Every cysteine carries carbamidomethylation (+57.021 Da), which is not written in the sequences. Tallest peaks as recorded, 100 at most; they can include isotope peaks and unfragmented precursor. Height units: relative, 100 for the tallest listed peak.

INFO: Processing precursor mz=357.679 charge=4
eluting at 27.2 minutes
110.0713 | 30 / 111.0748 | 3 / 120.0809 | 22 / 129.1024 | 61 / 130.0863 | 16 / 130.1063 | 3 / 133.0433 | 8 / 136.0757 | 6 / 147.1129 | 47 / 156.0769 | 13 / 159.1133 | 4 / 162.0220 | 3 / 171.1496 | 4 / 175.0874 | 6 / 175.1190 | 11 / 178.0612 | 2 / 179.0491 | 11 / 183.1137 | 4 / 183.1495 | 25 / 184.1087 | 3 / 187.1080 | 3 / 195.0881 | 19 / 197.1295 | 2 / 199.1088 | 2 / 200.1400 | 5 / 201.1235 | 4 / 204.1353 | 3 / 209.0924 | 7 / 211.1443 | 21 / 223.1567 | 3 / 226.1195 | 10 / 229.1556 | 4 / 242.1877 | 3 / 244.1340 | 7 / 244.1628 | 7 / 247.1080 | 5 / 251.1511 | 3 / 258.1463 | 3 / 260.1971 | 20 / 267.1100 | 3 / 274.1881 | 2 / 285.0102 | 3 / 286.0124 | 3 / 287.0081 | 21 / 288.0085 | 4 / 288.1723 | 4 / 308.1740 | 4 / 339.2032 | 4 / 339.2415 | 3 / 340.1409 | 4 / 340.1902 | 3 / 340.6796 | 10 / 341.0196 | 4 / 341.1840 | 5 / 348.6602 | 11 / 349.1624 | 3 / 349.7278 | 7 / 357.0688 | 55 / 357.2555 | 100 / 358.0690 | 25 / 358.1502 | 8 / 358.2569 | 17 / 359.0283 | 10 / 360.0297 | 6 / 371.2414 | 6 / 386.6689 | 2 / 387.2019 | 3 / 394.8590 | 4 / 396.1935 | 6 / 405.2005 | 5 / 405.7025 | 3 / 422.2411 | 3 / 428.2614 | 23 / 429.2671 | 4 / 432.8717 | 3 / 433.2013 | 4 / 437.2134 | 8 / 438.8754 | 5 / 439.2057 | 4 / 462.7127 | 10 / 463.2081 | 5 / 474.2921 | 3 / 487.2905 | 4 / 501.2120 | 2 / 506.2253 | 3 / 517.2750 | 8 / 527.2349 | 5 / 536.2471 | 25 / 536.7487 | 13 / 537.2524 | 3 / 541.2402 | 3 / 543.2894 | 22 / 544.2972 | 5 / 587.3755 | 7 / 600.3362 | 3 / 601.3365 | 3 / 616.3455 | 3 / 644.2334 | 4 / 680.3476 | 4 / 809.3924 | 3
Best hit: IDKFDEHDGPVR (very strong, 99%)
Mods: none
Chemical formula: C62H94N18O21
Calculated mass: 1426.6841 Da
Cleavages seen: 10 of 11
From protein: Coatomer subunit alpha (copa, Q6DRK5)
Residues: 44-55
Stretches of unproven order: D2-K3
Matched peaks:
m/z 110.0713: imm H
m/z 111.0748: imm H 13C
m/z 120.0809: imm F
m/z 175.1190: y(1)
m/z 201.1235: a(2)
m/z 244.1340: b(4)-NH3++
m/z 274.1881: y(2)
m/z 339.2032: b(3)-H2O
m/z 340.1902: b(3)-NH3
m/z 340.6796: y(6)++
m/z 341.1840: y(6)++ 13C
m/z 371.2414: y(3)
m/z 396.1935: y(7)-H2O++
m/z 405.2005: y(7)++
m/z 405.7025: y(7)++ 13C
m/z 428.2614: y(4)
m/z 429.2671: y(4) 13C
m/z 438.8754: y(11)+++
m/z 439.2057: y(11)+++ 13C
m/z 462.7127: y(8)++
m/z 506.2253: int DKFD
m/z 536.2471: y(9)++
m/z 536.7487: y(9)++ 13C
m/z 537.2524: y(9)++ 13C2
m/z 543.2894: y(5)
m/z 544.2972: y(5) 13C
m/z 680.3476: y(6)
m/z 809.3924: y(7)

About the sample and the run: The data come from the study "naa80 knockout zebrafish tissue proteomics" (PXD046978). Source species: Danio rerio. Sample details: material: gut; genotype: wild type. The proteins underwent trypsin digestion. Measured on Orbitrap Exploris 480 (HCD).